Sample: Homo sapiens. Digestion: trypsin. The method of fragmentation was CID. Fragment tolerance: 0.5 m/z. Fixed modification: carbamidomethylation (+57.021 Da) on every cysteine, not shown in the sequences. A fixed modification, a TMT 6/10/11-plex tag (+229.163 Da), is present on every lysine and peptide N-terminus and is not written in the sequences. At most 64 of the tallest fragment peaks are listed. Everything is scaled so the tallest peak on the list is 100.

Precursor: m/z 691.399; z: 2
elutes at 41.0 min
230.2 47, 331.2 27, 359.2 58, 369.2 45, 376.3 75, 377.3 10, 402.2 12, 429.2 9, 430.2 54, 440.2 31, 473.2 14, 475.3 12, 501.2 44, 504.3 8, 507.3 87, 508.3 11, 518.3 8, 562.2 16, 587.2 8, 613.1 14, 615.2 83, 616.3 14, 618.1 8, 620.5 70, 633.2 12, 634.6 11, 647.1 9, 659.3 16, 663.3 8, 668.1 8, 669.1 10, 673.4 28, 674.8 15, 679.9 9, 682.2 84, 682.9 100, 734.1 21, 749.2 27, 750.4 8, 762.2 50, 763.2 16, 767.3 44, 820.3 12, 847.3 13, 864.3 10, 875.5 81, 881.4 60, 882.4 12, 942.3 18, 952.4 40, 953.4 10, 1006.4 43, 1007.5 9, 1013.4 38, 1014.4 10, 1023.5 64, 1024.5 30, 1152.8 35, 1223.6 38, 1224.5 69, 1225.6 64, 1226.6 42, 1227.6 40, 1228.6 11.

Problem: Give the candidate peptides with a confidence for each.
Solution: EAANFIMK (confident)

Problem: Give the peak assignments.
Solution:
331.2: a1
359.2: b1
376.3: y1
377.3: y1 iso1
402.2: a2
430.2: b2
473.2: a3
501.2: b3
507.3: y2
508.3: y2 iso1
587.2: a4
615.2: b4
616.3: b4 iso1
620.5: y3
682.2: parent-18(2+)
762.2: b5
763.2: b5 iso1
767.3: y4
864.3: y5-17
875.5: b6
881.4: y5
882.4: y5 iso1
952.4: y6
953.4: y6 iso1
1006.4: b7
1007.5: b7 iso1
1023.5: y7
1024.5: y7 iso1

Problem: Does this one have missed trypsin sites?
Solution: No.

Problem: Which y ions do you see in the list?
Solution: y1, y2, y3, y4, y5, y6 and y7.

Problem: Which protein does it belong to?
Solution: Putative phosphatidylinositol 4-kinase alpha-like protein P2 (PI4KAP2, A4QPH2), residues 559 to 566; number of other genes with the same peptide: 1.

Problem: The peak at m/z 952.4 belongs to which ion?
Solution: The signal at m/z 952.4 is annotated y6: the last 6 residues (ANFIMK), charge 1+.